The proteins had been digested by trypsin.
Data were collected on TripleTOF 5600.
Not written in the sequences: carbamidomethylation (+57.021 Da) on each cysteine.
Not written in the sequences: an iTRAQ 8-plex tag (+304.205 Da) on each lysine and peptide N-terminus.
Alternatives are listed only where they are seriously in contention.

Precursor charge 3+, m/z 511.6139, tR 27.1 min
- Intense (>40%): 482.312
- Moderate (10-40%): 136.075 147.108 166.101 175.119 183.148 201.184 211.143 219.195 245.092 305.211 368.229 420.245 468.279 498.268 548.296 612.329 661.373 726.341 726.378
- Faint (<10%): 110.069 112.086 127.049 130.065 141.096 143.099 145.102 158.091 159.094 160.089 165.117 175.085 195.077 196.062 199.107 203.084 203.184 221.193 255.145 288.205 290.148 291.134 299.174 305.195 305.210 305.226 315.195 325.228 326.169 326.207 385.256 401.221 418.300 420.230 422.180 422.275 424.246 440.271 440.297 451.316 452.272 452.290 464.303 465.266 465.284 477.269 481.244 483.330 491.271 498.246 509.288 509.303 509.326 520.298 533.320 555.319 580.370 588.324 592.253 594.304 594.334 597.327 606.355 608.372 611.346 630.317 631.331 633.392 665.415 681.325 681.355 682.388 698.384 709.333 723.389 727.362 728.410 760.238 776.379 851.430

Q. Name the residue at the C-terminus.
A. R, that is, arginine.

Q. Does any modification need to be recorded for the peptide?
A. None.

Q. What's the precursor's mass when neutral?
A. Applying (m/z − 1.00728) × 3 yields 1531.820 Da.

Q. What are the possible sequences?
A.
#1 YSGNPLDPPLR: very strong

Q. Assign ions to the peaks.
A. 112.086 = imm. R-NH3, 136.075 = imm. Y, 158.091 = y1-NH3, 175.119 = y1, 288.205 = y2, 299.174 = y5²⁺, 368.229 = y3-NH3, 385.256 = y3, 464.303 = y4-H2O, 465.284 = y4-NH3, 468.279 = b1, 482.312 = y4, 555.319 = b2, 594.334 = b3-H2O, 597.327 = y5, 612.329 = b3, 698.384 = a4, 709.333 = b4-NH3, 726.378 = b4

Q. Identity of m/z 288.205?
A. It is y2 at m/z 288.205: the last 2 residues (LR), charge 1+.